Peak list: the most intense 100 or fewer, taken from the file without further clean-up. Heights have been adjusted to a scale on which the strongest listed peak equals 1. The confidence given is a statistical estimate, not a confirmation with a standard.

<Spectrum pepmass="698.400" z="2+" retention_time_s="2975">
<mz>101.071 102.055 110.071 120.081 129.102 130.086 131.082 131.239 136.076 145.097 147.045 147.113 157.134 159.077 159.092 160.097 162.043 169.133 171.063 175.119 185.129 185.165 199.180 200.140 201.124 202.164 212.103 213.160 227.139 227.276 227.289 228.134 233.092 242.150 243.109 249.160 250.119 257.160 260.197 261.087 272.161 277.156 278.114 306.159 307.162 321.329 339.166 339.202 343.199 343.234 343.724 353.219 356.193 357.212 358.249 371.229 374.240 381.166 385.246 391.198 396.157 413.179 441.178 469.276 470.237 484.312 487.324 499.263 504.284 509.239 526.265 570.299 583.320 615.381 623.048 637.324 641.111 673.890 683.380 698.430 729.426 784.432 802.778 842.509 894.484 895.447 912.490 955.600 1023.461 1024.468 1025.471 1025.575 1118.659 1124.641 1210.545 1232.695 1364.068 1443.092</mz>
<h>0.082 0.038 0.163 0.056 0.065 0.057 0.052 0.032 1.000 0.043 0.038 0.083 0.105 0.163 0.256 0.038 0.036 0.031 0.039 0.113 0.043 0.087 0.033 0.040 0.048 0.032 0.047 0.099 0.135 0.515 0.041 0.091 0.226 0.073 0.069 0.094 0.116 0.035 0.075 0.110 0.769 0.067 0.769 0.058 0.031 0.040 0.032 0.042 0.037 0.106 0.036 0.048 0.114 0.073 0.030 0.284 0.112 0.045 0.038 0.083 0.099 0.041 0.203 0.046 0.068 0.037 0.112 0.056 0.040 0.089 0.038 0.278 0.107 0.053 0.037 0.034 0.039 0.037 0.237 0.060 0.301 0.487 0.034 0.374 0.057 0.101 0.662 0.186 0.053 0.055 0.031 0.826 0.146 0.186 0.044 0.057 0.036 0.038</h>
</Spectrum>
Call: SALVIQTLAN(-17.03)GAVR
How sure: 70%
Not ruled out: nothing close
Fragment ions: [(101.071, "imm Q"), (131.082, "a2"), (159.077, "b2"), (175.119, "y1"), (228.134, "GAV internal"), (257.160, "y2-NH3"), (272.161, "b3"), (339.166, "LAN(-17.03)G internal"), (343.199, "IQT internal"), (343.234, "a4"), (353.219, "b4-H2O"), (371.229, "b4"), (484.312, "b5"), (499.263, "y5"), (504.284, "y10-H2O²⁺"), (570.299, "y6"), (683.380, "y7"), (784.432, "y8"), (894.484, "y9-H2O"), (912.490, "y9"), (1025.575, "y10"), (1124.641, "y11")]

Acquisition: Protease for the digest: trypsin. Fragmentation: HCD.